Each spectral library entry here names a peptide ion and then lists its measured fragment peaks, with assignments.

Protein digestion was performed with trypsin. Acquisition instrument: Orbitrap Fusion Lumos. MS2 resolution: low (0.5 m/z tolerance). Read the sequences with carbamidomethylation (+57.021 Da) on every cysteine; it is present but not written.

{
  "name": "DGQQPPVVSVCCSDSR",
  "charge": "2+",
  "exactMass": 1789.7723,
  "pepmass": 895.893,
  "ms2": [[173.12,13],[190.15,16],[199.24,14],[227.19,18],[240.18,17],[257.20,12],[262.21,58,"y2"],[283.11,27,"b3-H2O"],[294.27,23],[301.12,68,"b3"],[318.24,38],[377.23,12,"y3"],[393.28,40],[411.21,14],[412.15,23,"b4-NH3"],[429.23,39,"b4"],[474.23,13],[508.31,14],[526.40,16],[579.43,14],[612.33,12],[624.36,26,"y5"],[633.51,54,"y11²⁺"],[672.80,25],[682.03,666,"y12²⁺"],[722.41,21,"b7"],[729.43,13],[737.10,50],[755.53,14],[773.45,17],[784.30,83,"y6"],[821.42,25,"b8"],[825.76,12],[843.90,11],[855.53,23],[862.87,15],[868.93,47],[883.39,57,"y7"],[886.85,22,"parent-H2O²⁺"],[889.48,13],[902.56,19],[959.48,14],[970.45,283,"y8"],[1003.52,52],[1030.46,15],[1051.51,12],[1056.44,12],[1069.46,228,"y9"],[1074.59,50],[1101.55,105],[1145.55,33],[1168.58,50,"y10"],[1206.70,13],[1247.62,12],[1259.60,18],[1265.58,302,"y11"],[1271.65,19],[1302.63,18],[1328.72,18],[1345.67,86,"y12-NH3"],[1362.70,999,"y12"],[1459.75,28],[1473.66,41,"y13-NH3"],[1490.74,24,"y13"]]
}
Confidence in the match: 0.99

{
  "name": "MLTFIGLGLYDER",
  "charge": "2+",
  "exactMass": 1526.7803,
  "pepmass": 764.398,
  "ms2": [[172.23,12],[175.21,22,"y1"],[215.31,12],[217.28,97,"a2"],[221.30,29],[233.28,13],[245.25,68,"b2"],[249.20,40],[302.31,13],[304.29,118,"y2"],[313.33,15],[318.29,16],[328.27,94,"b3-H2O"],[344.31,27],[346.28,81,"b3"],[362.32,44],[401.34,19],[414.32,16],[419.28,29,"y3"],[430.34,13],[447.38,48],[449.28,12],[457.39,11],[465.31,33,"a4"],[475.32,97,"b4-H2O"],[487.38,12],[493.36,41,"b4"],[504.36,17],[514.43,19],[532.37,32],[543.43,17],[560.36,14],[561.36,18],[565.27,12],[571.36,12],[578.47,25,"a5"],[582.34,44,"y4"],[588.42,22,"b5-H2O"],[600.46,12],[606.41,16],[633.53,16],[645.40,31,"b6-H2O"],[656.48,12],[663.44,19,"b6"],[695.44,52,"y5"],[730.45,12],[735.38,17],[746.50,12],[752.45,315,"y6"],[758.48,16],[815.51,13],[833.64,11],[865.47,138,"y7"],[887.56,16],[904.58,11],[905.53,31,"y8-NH3"],[922.52,999,"y8"],[1017.52,14],[1035.58,442,"y9"],[1182.66,280,"y10"],[1239.67,11],[1265.71,15],[1283.70,348,"y11"],[1396.81,31,"y12"]]
}
Confidence in the match: 0.99

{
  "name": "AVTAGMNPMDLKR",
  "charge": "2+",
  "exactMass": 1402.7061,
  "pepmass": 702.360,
  "ms2": [[171.09,100,"b2"],[175.26,49,"y1"],[230.25,47],[254.22,86,"b3-H2O"],[272.27,111,"b3"],[303.20,47,"y2"],[325.26,79,"b4-H2O"],[382.20,42,"b5-H2O"],[400.33,66,"b5"],[414.22,37],[416.35,111,"y3"],[437.41,99,"y7²⁺"],[457.28,50],[475.26,46],[503.01,78],[513.34,62],[531.48,199,"y4 or y9²⁺"],[566.84,173,"y10²⁺"],[571.15,42],[577.54,38],[581.56,66],[599.61,51],[605.30,46],[608.59,92,"y11-H2O²⁺"],[617.52,475,"y11²⁺"],[627.29,60,"b7-H2O"],[631.53,39],[645.32,70,"b7"],[648.33,51],[662.36,70,"y5"],[667.10,76],[671.41,46],[675.59,40],[679.40,40],[684.52,68],[688.15,57],[693.64,111,"parent-H2O²⁺"],[714.29,50],[741.49,54,"y6-H2O"],[746.55,40],[759.46,917,"y6"],[782.28,42],[789.41,42],[816.59,37],[827.48,101],[830.60,39],[847.58,47],[855.57,40],[856.48,121,"y7-NH3 or b9-NH3"],[873.51,603,"y7"],[883.57,59],[930.61,41],[939.59,51],[967.59,38],[987.56,51,"y8-NH3"],[1004.60,304,"y8"],[1044.54,113,"y9-NH3"],[1061.57,999,"y9"],[1086.50,42],[1115.64,62,"y10-NH3"],[1126.60,48],[1132.61,534,"y10"],[1216.73,73],[1233.67,662,"y11"]]
}
Confidence in the match: 0.99

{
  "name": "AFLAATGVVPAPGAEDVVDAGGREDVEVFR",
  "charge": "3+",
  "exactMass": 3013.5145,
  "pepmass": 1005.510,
  "ms2": [[219.17,25,"b2"],[332.25,45,"b3"],[400.34,18],[403.29,32],[470.24,21],[474.27,22,"b5"],[614.44,30,"b7-H2O"],[617.80,37],[618.53,46],[632.37,31],[642.44,18],[649.45,66,"y5"],[668.43,18],[703.52,18],[713.54,32],[731.50,32,"b8"],[774.62,112,"y14²⁺"],[783.47,34],[796.42,20],[810.56,20],[832.53,29],[909.58,24,"b10-H2O"],[932.41,19],[940.80,24],[951.49,58,"y18-H2O²⁺"],[960.60,23,"y18²⁺"],[966.26,22],[984.69,21],[1000.33,43],[1009.24,150,"y19²⁺"],[1022.55,22],[1044.76,52,"y20²⁺"],[1050.53,24],[1063.80,23],[1074.61,32],[1078.55,19],[1084.84,64],[1093.32,999,"y21²⁺"],[1103.66,24],[1120.82,22],[1124.72,18],[1133.38,35],[1135.67,23],[1142.85,371,"y22²⁺"],[1192.37,125,"y23²⁺"],[1206.59,24],[1210.75,21],[1220.91,308,"y24²⁺"],[1234.64,158,"y11"],[1248.78,33],[1262.80,29],[1271.41,244,"y25²⁺"],[1288.79,24,"b27-H2O²⁺"],[1297.79,33],[1306.94,117,"y26²⁺"],[1332.74,32,"y12-NH3"],[1342.46,64,"y27²⁺"],[1431.78,19],[1451.79,19],[1529.87,18],[1536.72,45],[1547.82,39,"y14"],[1619.84,26],[1635.85,23]]
}
Confidence in the match: 0.99

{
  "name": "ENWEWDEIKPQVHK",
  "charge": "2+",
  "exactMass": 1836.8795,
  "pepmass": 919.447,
  "ms2": [[159.09,157,"imm. W"],[226.17,110,"b2-H2O"],[244.13,218,"b2"],[266.20,85,"y2-H2O"],[284.22,179,"y2"],[316.24,99],[384.25,136],[395.19,120],[412.22,198,"b3-H2O"],[413.14,95],[430.21,249,"b3"],[462.31,100],[480.34,103],[524.35,119],[541.25,107,"b4-H2O"],[542.17,147,"b4-NH3"],[559.25,195,"b4"],[590.40,197,"y5-H2O"],[608.43,999,"y5"],[609.31,90,"y5 iso1"],[640.61,143,"y10²⁺"],[676.47,97],[695.53,84],[718.41,119,"y6-H2O"],[727.38,120,"b5-H2O"],[736.52,436,"y6"],[745.36,112,"b5"],[789.46,93],[798.60,124],[810.51,115],[831.51,87],[842.39,89,"b6-H2O"],[846.73,89],[849.55,244,"y7"],[855.63,101],[860.37,143,"b6"],[880.58,86],[884.65,114],[888.06,186],[897.59,121],[902.47,172],[910.74,302,"parent-H2O²⁺"],[914.18,161],[945.76,134],[947.54,112],[960.60,138,"y8-H2O"],[965.51,94],[972.41,108,"b7-NH3"],[978.63,253,"y8"],[989.44,135,"b7"],[996.53,102],[1044.58,165],[1075.66,139,"y9-H2O"],[1083.63,90],[1085.51,108,"b8-NH3"],[1093.66,659,"y9"],[1133.61,149],[1151.70,102],[1218.72,142],[1261.71,165,"y10-H2O"],[1279.72,843,"y10"],[1390.75,138,"y11-H2O"],[1408.75,393,"y11"],[1594.81,84,"y12"]]
}
Confidence in the match: 0.99

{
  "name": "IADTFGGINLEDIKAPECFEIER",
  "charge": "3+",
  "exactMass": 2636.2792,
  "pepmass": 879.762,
  "ms2": [[157.18,54],[185.20,60,"b2"],[288.20,40],[300.27,65,"b3"],[383.29,35,"b4-H2O"],[401.30,55,"b4"],[417.32,68,"y3"],[428.38,41],[455.28,42],[472.28,63],[520.39,41],[540.47,65],[557.40,35,"b11-H2O²⁺"],[573.41,35],[585.33,47],[640.10,57,"y10²⁺"],[662.41,35,"b7"],[696.68,52],[699.36,60],[754.46,39],[784.51,51],[812.49,54],[818.52,76],[846.51,46],[853.51,126,"y6"],[866.07,48,"y14-H2O²⁺"],[874.79,58],[892.44,77],[915.61,48],[918.75,41],[923.37,41],[932.27,195,"y15²⁺"],[947.51,36],[954.68,37],[982.54,67,"y7"],[988.77,75,"y16²⁺"],[993.57,41],[1011.64,91],[1017.32,171,"y17²⁺"],[1036.82,46],[1045.83,629,"y18²⁺"],[1062.57,53,"y8-NH3"],[1079.57,999,"y8"],[1086.53,55],[1110.74,39],[1119.36,356,"y19²⁺"],[1128.59,43],[1132.53,49,"y9-H2O"],[1150.56,712,"y9"],[1158.69,60,"b21-H2O²⁺"],[1169.83,180,"y20²⁺"],[1218.92,68],[1227.35,329,"y21²⁺"],[1237.67,37],[1253.88,46],[1262.90,214,"y22²⁺"],[1278.67,467,"y10"],[1374.79,60,"y11-NH3"],[1391.75,268,"y11"],[1506.79,238,"y12"],[1617.77,35,"y13-H2O"],[1635.77,238,"y13"],[1748.87,79,"y14"],[1862.92,97,"y15"]]
}
Confidence in the match: 0.90